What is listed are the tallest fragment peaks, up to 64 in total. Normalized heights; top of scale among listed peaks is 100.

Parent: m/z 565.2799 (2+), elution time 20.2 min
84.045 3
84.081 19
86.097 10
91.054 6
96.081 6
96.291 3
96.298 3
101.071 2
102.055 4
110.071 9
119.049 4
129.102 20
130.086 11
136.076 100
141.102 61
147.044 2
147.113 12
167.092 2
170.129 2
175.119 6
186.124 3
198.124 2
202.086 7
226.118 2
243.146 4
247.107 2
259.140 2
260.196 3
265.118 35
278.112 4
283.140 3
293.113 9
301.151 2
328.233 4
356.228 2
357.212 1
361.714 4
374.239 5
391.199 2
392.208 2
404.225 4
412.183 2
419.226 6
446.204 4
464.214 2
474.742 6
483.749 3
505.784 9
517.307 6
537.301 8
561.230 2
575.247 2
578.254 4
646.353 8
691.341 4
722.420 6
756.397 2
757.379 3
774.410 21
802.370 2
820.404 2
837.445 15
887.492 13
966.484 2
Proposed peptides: {"YENGKYDIK": "95%"}
Precursor error: +0.1 ppm
Explained intensity: 52%
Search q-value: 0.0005
Protein match: Maltose/maltodextrin-binding periplasmic protein (malE, P0AEY0)
Protein positions: 197-205
Peaks accounted for:
immonium E-H2O 84.045
immonium K-NH3 84.081
immonium L/I 86.097
immonium E 102.055
y1-H2O 129.102
y1-NH3 130.086
immonium Y 136.076
y1 147.113
internal GK 186.124
y2 260.196
a2 265.118
b2 293.113
y3-H2O 357.212
y7++ 419.226
internal GKYD 464.214
y8-H2O++ 474.742
y8++ 483.749
b5-NH3 575.247
y7 837.445
y8 966.484

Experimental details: Taxonomy: Escherichia coli. The protein sample was treated with trypsin for digestion. Instrument: Q Exactive (fragmentation by HCD).